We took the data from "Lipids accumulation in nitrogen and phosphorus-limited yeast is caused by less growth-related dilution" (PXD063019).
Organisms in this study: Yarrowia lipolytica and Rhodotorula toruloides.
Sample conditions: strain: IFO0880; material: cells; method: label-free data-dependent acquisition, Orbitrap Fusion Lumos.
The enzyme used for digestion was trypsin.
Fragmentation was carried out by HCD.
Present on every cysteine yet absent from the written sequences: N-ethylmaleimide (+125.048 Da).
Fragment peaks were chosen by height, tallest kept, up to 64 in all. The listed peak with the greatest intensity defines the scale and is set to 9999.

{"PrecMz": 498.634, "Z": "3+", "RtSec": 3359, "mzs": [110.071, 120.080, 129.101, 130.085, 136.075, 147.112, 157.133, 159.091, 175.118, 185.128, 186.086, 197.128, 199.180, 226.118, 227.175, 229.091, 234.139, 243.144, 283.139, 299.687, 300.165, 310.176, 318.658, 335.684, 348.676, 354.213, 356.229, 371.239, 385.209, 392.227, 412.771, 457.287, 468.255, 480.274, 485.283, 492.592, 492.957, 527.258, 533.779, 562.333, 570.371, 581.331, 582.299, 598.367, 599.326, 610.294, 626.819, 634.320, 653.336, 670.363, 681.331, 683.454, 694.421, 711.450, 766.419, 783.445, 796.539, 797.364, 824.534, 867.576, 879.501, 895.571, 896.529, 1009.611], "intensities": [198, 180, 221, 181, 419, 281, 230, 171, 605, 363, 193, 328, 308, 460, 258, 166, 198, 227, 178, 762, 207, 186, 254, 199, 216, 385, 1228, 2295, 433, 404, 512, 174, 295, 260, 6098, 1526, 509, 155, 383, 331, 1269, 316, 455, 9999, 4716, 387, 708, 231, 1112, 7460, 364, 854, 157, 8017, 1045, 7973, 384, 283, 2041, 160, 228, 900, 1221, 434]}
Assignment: RLSQLLLANNPVR
Conf.: confident
Mods: none
Formula: C65H116N22O18
Monoisotopic mass: 1492.8838 Da
Explained intensity: 89%
Bonds covered: 8 of 12
Observed mass: 1492.880 Da
Order taken from the database: R1-Q4, P11-V12
Assigned peaks: 598.37 -> b5; 711.45 -> b6; 783.45 -> y7; 670.36 -> y6; 485.28 -> b4; 599.33 -> y5; 371.24 -> y3; 824.53 -> b7; 570.37 -> a5; 356.23 -> b6 2+; 896.53 -> y8; 653.34 -> y6-NH3; 766.42 -> y7-NH3; 895.57 -> b8; 683.45 -> a6; 299.69 -> b5 2+; 175.12 -> y1; 412.77 -> b7 2+; 492.96 -> precursor-NH3 3+; 582.30 -> y5-NH3; 1009.61 -> b9; 392.23 -> y7 2+; 354.21 -> y3-NH3; 796.54 -> a7; 185.13 -> internal LA; 562.33 -> b10 2+; 197.13 -> internal PV; 199.18 -> internal LL-CO; 468.26 -> b4-NH3; 227.18 -> internal LL; 157.13 -> internal LA-CO; 879.50 -> y8-NH3; 243.14 -> b4 2+; 300.17 -> y5 2+; 335.68 -> y6 2+; 234.14 -> b4-H2O 2+; 186.09 -> internal AN; 457.29 -> a4; 229.09 -> internal NN; 867.58 -> a8; 694.42 -> b6-NH3